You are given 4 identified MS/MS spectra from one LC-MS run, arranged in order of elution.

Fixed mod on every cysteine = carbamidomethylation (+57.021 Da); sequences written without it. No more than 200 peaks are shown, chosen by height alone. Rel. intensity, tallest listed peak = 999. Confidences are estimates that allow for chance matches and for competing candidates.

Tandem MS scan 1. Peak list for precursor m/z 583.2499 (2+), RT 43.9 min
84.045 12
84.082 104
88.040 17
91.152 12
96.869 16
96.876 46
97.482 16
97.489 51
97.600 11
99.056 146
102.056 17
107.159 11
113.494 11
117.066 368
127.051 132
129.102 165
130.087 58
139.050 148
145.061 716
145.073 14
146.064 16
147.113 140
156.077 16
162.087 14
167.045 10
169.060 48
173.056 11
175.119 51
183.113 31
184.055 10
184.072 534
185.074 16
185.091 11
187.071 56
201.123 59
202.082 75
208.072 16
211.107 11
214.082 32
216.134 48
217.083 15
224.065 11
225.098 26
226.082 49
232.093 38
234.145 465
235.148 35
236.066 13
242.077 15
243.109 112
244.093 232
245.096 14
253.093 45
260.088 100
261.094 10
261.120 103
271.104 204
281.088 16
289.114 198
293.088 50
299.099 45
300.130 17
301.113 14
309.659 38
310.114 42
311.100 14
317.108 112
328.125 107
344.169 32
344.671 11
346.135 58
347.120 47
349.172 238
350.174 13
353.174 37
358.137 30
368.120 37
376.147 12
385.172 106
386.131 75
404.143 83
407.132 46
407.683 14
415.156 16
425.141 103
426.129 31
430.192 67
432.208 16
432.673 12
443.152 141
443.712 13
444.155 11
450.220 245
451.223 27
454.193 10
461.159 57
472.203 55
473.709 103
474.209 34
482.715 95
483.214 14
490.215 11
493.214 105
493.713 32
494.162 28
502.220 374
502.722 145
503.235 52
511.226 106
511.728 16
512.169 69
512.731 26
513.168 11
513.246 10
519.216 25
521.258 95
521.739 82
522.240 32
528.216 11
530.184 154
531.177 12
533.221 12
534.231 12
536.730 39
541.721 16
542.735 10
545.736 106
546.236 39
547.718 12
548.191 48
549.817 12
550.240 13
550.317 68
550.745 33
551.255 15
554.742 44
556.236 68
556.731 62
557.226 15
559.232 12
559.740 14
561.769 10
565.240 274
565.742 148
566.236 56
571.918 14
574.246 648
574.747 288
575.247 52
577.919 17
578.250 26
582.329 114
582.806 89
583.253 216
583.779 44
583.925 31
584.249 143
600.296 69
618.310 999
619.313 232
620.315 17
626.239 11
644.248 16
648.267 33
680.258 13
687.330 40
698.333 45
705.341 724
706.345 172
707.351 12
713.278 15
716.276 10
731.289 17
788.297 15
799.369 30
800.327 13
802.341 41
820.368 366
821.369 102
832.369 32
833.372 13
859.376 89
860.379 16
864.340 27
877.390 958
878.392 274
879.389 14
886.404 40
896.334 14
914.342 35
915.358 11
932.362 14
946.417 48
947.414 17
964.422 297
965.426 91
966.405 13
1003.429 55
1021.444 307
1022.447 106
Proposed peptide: GSGSGDSPATDSK [90%]
Molecular formula: C44H72N14O23; Intensity explained: 75%; Bonds covered: 12 of 12; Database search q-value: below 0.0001; Observed mass: 1164.485 Da
Peak assignments:
y6	618.310
y9	877.390
y7	705.341
b2	145.061
precursor-H2O++	574.246
b3-H2O	184.072
y2	234.145
y11-H2O++	502.220
a2	117.066
y8	820.368
y11	1021.444
y10	964.422
precursor-H2O++ iso1	574.747
y9 iso1	878.392
y4	450.220
y3	349.172
y6 iso1	619.313
precursor++	583.253
b4-H2O	271.104
b4	289.114
y7 iso1	706.345
y1-H2O	129.102
b7-H2O	530.184
y11-H2O++ iso1	502.722
b6-H2O	443.152
y1	147.113
b2-H2O	127.051
internal-GSGD	317.108
b5-H2O	328.125
y11 iso1	1022.447
y12-H2O++	545.736
y11++	511.226
internal-PATD	385.172
K-NH3 immonium	84.082
a4	261.120
y10-H2O++	473.709
y8 iso1	821.369
internal-SGD	260.088
y10++	482.715
y5	521.258
y10 iso1	965.426
y9-H2O	859.376
b3	202.082
y6-H2O	600.296
y9-H2O++	430.192
y1-NH3	130.087
b5	346.135
b6	461.159
internal-PATDS	472.203
y11-H2O	1003.429
precursor-H2O++ iso2	575.247
y10-H2O	946.417
y2-H2O	216.134
b7	548.191
internal-SGDS	347.120
y12++	554.742
y7-H2O	687.330
y12-H2O++ iso1	546.236
internal-SGS	232.093
y6++	309.659
y7++	353.174
y2 iso1	235.148
b11-H2O	914.342
y10-H2O++ iso1	474.209
y7-H2O++	344.169
internal-SGS-H2O	214.082
y4 iso1	451.223
y10-H2O iso1	947.414
y6 iso2	620.315
D immonium	88.040
y11++ iso1	511.728
y4-H2O	432.208
y9-H2O iso1	860.379
b3-H2O iso1	185.074
b2 iso1	146.064
internal-TD	217.083
internal-SGD-H2O	242.077
y10++ iso1	483.214
y9 iso2	879.389
b11	932.362
y3 iso1	350.174
y7 iso2	707.351
internal-SP	185.091
internal-GD	173.056
y7-H2O++ iso1	344.671
b6-H2O iso1	444.155
internal-SGD iso1	261.094

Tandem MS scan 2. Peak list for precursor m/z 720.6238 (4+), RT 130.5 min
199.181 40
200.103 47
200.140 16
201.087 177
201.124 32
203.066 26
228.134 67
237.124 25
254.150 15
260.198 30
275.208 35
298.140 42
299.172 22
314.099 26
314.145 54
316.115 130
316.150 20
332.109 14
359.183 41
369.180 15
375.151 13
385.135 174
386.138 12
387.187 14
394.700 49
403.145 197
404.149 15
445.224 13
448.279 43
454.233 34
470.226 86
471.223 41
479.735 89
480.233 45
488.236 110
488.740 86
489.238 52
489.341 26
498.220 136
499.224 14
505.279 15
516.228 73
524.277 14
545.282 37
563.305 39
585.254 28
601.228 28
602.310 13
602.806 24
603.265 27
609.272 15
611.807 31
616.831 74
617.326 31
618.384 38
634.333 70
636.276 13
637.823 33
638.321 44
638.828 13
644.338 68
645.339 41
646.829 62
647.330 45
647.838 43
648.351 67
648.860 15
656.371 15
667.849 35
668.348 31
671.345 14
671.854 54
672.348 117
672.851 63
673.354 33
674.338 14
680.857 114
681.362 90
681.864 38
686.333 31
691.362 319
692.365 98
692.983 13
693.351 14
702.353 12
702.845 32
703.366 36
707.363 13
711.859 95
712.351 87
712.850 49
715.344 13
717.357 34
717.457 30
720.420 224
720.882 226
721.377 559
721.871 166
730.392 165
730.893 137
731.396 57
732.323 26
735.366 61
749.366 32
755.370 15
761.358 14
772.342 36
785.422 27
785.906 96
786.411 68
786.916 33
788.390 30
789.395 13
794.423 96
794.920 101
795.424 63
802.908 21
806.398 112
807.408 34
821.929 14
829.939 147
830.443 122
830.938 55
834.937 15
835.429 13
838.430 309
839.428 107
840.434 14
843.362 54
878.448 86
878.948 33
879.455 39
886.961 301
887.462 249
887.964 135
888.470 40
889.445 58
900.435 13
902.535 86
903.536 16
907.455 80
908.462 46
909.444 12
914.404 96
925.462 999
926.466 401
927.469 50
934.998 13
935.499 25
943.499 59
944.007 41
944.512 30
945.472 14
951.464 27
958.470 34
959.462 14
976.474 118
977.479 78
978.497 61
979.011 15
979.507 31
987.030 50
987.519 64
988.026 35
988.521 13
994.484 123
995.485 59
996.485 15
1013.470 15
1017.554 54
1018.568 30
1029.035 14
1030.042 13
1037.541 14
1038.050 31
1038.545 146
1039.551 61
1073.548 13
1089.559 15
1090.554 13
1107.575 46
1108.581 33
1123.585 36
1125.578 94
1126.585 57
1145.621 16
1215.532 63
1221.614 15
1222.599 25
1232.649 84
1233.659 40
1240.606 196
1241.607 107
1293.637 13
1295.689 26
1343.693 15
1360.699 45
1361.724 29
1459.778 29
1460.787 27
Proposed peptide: KTFQETATSLNAQVQSQDGQVETLKK [99%]
Molecular formula: C122H203N35O45; Intensity explained: 39%; Bonds covered: 19 of 25; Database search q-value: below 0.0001; Observed mass: 2878.466 Da
Peak assignments:
y16++	886.961
y16++ iso1	887.462
y13++	730.392
y15++	829.939
y13++ iso1	730.893
y16++ iso2	887.964
b9	994.484
y15++ iso1	830.443
b9-H2O	976.474
y12-NH3++	672.348
y12++	680.857
b7	806.398
y14++ iso1	794.920
y14-NH3++	785.906
y14++	794.423
y12++ iso1	681.362
y8	902.535
y16-NH3++	878.448
y11	1232.649
b8	907.455
b9-H2O iso1	977.479
y11++	616.831
y14-NH3++ iso1	786.411
y12-NH3++ iso1	672.851
y14++ iso2	795.424
b12++	646.829
y18-NH3++	978.497
b6	735.366
y17++	943.499
b9 iso1	995.485
b8-H2O	889.445
y13++ iso2	731.396
y15++ iso2	830.938
y9	1017.554
internal-NAQ	314.145
y12-H2O++	671.854
y18++	987.030
b7-H2O++	394.700
b8 iso1	908.462
b10	1107.575
b12++ iso1	647.330
y12	1360.699
b12-NH3++	638.321
y17++ iso1	944.007
b6-H2O++	359.183
y16++ iso3	888.470
y11 iso1	1233.659
a8	879.455
y5	618.384
y12++ iso2	681.864
b10-H2O++	545.282
y21++	1123.585
y2	275.208
b6-H2O	717.357
b8++	454.233
b7 iso1	807.408
b10 iso1	1108.581
b12-H2O++	637.823
y16-NH3++ iso1	878.948
y12-NH3++ iso2	673.354
y14-NH3++ iso2	786.916
y19++ iso1	1038.050
y17++ iso2	944.512
b7-H2O	788.390
y6	717.457
y13	1459.778
y14-H2O++	785.422
y13 iso1	1460.787
y4	489.341
y17-NH3++ iso1	935.499
internal-LNA	299.172
y8 iso1	903.536
y10	1145.621
y12-NH3	1343.693
b10-H2O	1089.559
b4	505.279
b11	1221.614
b9 iso2	996.485
y19++	1037.541
y19-NH3++	1029.035
y17-NH3++	934.998
b10-H2O iso1	1090.554
b11-H2O++	602.310
b12-NH3++ iso1	638.828
b8-H2O++	445.224
b7-H2O iso1	789.395
b13-NH3++	702.353
Likely interfering peptide: AEDSISFGADSTLK (2+), giving b2 201.087, y2 260.198, b3 316.115, b4 403.145, y4 448.279, b5 516.228, y5 563.305, b6 603.265, y7 691.362, y8 838.430, y9 925.462, y10 1038.545, y11 1125.578, y12 1240.606

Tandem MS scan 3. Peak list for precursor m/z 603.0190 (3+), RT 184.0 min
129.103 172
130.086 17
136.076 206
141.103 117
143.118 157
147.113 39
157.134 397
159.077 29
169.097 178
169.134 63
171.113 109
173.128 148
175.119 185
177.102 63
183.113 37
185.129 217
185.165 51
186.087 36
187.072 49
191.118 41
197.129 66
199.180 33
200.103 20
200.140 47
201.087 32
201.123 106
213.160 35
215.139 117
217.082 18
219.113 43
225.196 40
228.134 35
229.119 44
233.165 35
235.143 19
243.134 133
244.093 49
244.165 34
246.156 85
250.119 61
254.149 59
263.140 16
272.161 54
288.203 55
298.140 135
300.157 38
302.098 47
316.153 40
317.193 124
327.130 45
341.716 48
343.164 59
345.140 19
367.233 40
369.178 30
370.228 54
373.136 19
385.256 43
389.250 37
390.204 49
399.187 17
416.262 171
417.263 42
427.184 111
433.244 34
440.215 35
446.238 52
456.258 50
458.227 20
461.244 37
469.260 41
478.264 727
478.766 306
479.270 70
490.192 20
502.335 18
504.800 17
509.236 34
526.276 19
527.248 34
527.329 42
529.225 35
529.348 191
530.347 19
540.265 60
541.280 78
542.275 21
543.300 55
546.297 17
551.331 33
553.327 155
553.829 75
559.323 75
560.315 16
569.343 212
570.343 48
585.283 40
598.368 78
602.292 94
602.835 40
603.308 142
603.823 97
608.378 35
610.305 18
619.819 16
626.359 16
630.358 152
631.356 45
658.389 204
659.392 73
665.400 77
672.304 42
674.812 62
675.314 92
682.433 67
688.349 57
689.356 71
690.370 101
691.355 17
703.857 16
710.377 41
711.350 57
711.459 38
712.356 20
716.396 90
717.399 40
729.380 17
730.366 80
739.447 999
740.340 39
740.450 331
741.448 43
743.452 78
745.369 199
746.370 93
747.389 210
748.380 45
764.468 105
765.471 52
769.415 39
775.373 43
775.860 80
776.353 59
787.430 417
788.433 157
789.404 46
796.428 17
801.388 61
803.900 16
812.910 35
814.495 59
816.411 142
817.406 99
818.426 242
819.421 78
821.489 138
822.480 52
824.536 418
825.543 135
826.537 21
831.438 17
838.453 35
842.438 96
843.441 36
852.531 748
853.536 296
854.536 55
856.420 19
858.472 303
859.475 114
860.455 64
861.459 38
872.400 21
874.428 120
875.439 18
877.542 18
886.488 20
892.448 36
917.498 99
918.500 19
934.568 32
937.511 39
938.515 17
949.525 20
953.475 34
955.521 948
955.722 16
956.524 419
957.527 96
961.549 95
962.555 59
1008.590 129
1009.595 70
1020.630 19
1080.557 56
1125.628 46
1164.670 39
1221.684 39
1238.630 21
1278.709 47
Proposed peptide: RVAELLGLPAEELVAAR [99%]
Molecular formula: C80H139N23O24; Intensity explained: 54%; Bonds covered: 13 of 16; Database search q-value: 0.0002; Observed mass: 1806.035 Da
Peak assignments:
b7	739.447
y9	955.521
b8	852.531
y9++	478.264
y9 iso1	956.524
a8	824.536
y7	787.430
b7 iso1	740.450
y9++ iso1	478.766
y8	858.472
b8 iso1	853.536
b5	569.343
y6	658.389
y5	529.348
y1	175.119
internal-PA	169.097
y4	416.262
internal-VA-CO	143.118
y7 iso1	788.433
a8 iso1	825.543
internal-PAE	298.140
internal-EL	243.134
y3	317.193
internal-PA-CO	141.103
internal-EL-CO	215.139
y8 iso1	859.475
internal-PAEE	427.184
internal-VA	171.113
y9 iso2	957.527
y2	246.156
b6-NH3	665.400
y6 iso1	659.392
y9++ iso2	479.270
b6	682.433
internal-PAEEL	540.265
b8 iso2	854.536
b7++	370.228
internal-LV-CO	185.165
b4	456.258
b5 iso1	570.343
b6++	341.716
b12	1278.709
y11	1125.628
b7 iso2	741.448
y4 iso1	417.263
y9-H2O++	469.260
y7-H2O	769.415
y9-H2O	937.511
y12-NH3	1221.684
internal-VAE	300.157
internal-LV	213.160
b5-H2O	551.331
internal-AE	201.087
y5 iso1	530.347
b10	1020.630
y9-H2O iso1	938.515

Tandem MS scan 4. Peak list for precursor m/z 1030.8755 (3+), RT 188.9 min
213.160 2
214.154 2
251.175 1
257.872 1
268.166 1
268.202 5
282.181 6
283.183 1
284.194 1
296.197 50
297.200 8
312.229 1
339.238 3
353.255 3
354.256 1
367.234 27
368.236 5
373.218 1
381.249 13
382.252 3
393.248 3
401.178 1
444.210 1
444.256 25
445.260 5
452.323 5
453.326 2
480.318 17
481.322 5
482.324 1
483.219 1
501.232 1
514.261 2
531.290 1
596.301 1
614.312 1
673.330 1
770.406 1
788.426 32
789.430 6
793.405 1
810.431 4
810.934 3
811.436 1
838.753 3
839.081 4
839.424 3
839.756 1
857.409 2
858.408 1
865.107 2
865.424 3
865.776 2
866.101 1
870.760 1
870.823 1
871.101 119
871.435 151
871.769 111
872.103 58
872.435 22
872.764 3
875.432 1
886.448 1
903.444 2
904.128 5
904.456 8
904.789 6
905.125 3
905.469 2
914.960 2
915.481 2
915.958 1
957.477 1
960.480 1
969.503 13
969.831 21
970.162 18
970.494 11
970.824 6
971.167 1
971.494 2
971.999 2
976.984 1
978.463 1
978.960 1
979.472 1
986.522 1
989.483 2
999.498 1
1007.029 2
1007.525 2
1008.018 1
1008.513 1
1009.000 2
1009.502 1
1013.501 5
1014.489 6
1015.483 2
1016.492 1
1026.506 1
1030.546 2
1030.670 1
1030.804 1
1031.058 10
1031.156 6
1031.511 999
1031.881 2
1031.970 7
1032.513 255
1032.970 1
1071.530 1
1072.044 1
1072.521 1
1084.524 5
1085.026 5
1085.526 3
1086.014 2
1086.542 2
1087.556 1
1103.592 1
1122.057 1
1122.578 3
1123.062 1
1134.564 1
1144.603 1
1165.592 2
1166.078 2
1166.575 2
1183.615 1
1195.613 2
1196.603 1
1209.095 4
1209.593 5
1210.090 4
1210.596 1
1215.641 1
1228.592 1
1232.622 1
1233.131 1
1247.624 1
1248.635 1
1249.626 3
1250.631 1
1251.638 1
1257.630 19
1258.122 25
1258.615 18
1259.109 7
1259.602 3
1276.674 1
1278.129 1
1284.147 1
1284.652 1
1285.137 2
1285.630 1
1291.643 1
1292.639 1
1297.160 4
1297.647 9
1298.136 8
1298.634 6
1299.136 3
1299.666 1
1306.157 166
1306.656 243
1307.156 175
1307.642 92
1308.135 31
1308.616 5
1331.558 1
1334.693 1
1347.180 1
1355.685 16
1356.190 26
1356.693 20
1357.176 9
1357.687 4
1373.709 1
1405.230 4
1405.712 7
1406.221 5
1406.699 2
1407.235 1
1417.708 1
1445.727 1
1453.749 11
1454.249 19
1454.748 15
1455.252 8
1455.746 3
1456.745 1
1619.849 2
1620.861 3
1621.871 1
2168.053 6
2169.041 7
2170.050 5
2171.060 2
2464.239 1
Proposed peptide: AIPVVPPSSTEALGWSFRPSPNLQDAPTR [90%]
Molecular formula: C139H216N38O42; Intensity explained: 32%; Bonds covered: 16 of 28; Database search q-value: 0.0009; Observed mass: 3089.605 Da
Peak assignments:
y24++ iso1	1306.656
y24++ iso2	1307.156
y24++	1306.157
internal-PVV	296.197
y25++ iso1	1356.190
y23++ iso1	1258.122
y4	444.256
y27+++ iso1	969.831
y25++ iso2	1356.693
y23++	1257.630
y27++ iso1	1454.249
y27+++ iso2	970.162
y23++ iso2	1258.615
b5	480.318
y25++	1355.685
y27++ iso2	1454.748
b4	381.249
y27+++	969.503
y27+++ iso3	970.494
y27++	1453.749
y24-NH3++	1297.647
y27++ iso3	1455.252
internal-PVV iso1	297.200
y23++ iso3	1259.109
b3	282.181
y4 iso1	445.260
a5	452.323
y22++ iso1	1209.593
b5 iso1	481.322
y24-H2O++	1297.160
y26++	1405.230
y22++	1209.095
y22++ iso2	1210.090
a4	353.255
internal-PVVP	393.248
b4 iso1	382.252
y21++	1165.592
y16++	914.960
y18++	1007.029
y18++ iso1	1007.525
y11	1195.613
a5 iso1	453.326
y22++ iso3	1210.596
y18++ iso2	1008.018
y15++	886.448
y20++	1122.057
y18++ iso3	1008.513
y19++	1071.530
y23-H2O++	1248.635
b3 iso1	283.183
y3	373.218
a4 iso1	354.256
b5 iso2	482.324
y14++	793.405
y25-NH3++	1347.180
y12-NH3	1334.693

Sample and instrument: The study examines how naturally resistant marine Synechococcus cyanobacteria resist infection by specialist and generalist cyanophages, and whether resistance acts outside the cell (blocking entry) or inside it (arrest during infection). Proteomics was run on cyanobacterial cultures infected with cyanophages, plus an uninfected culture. The sample: organism: Synechococcus; treatment: cyanophage infection. Enzymatic digestion was performed using trypsin. Fragmentation: HCD; instrument: Q Exactive.